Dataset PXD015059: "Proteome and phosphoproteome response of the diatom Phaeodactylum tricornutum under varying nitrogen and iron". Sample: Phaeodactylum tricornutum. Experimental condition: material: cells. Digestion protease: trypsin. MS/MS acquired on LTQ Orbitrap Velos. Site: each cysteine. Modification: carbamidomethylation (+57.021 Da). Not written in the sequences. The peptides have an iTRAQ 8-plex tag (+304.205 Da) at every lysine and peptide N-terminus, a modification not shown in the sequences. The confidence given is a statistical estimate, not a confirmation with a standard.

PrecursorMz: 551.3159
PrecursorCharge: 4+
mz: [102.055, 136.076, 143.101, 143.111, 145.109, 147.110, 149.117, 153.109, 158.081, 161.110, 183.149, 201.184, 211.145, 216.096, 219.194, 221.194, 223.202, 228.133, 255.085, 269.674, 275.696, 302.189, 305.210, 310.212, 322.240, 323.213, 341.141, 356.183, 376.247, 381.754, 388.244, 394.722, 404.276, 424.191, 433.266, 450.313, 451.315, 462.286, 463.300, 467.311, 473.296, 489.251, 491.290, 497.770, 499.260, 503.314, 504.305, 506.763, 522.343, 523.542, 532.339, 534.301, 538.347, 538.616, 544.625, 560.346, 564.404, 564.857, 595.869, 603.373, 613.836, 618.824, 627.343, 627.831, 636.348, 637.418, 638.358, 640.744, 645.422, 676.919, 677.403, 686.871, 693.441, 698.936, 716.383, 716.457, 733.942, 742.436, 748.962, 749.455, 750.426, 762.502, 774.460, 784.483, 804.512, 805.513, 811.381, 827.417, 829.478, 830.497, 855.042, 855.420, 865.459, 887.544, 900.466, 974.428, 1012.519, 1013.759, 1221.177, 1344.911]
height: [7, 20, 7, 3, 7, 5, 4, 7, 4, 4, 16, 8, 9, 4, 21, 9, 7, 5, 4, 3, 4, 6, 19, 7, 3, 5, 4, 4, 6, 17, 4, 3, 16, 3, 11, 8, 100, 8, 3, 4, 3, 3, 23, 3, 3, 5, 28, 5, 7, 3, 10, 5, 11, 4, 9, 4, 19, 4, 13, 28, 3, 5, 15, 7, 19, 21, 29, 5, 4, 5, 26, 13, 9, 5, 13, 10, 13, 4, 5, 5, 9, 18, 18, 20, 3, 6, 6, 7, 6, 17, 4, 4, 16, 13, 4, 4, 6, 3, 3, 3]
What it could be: {"QAVINPENTFFSVK": "99%"}
Modified residues: only the fixed ones; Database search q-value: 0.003; Taxon: Phaeodactylum tricornutum; Stretches of unproven order: P6-F10
Labelled peaks: 102.06 -> imm. E, 275.70 -> y2^2+, 305.21 -> cleaved tag, 341.14 -> NPE internal, 433.27 -> b1, 451.32 -> y1, 504.31 -> b2, 603.37 -> b3, 637.42 -> y3, 686.87 -> y9^2+, 716.46 -> b4, 784.48 -> y4, 830.50 -> b5